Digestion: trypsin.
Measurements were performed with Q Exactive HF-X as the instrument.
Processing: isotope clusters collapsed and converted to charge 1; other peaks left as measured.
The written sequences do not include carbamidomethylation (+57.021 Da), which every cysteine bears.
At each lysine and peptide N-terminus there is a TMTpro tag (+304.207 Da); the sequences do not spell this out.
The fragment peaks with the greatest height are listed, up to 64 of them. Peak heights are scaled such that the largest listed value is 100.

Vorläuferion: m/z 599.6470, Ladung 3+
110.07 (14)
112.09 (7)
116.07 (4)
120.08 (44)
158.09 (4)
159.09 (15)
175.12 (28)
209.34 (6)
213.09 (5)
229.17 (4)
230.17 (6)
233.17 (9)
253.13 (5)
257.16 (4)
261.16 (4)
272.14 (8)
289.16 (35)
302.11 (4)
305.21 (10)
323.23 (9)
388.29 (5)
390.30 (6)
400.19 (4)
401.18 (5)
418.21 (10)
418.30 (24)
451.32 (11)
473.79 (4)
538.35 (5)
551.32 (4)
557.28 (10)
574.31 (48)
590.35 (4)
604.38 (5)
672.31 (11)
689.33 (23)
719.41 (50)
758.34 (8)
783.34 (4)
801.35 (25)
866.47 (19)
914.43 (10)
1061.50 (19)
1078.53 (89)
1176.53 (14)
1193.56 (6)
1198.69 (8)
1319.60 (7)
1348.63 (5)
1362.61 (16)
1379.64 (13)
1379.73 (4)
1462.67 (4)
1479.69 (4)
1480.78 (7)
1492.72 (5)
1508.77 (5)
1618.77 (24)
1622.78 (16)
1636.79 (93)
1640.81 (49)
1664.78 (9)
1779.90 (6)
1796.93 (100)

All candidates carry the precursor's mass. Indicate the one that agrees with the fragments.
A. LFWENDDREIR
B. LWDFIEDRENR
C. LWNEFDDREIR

The answer is LWDFIEDRENR, option B. Matching b and y ions: 4 for A, 14 for B and 6 for C.

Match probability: 0.99
Ions assigned: Imm-R-NH3 = 112.09, Imm-F = 120.08, y1-NH3 = 158.09, Imm-W = 159.09, y1 = 175.12, internal FI-CO = 233.17, internal FI = 261.16, y2-NH3 = 272.14, y2 = 289.16, internal WD = 302.11, tag ion = 305.21, a1 = 390.30, y3-H2O = 400.19, y3-NH3 = 401.18, y3 = 418.21, b1 = 418.30, y4-NH3 = 557.28, y4 = 574.31, b2 = 604.38, y5-NH3 = 672.31, y5 = 689.33, b3 = 719.41, y6-NH3 = 801.35, b4 = 866.47, y7-NH3 = 914.43, y8-NH3 = 1061.50, y8 = 1078.53, y9-NH3 = 1176.53, y9 = 1193.56, y10-NH3 = 1362.61, y10 = 1379.64, b8 = 1379.73, a9 = 1480.78, b9 = 1508.77, precursor = 1796.93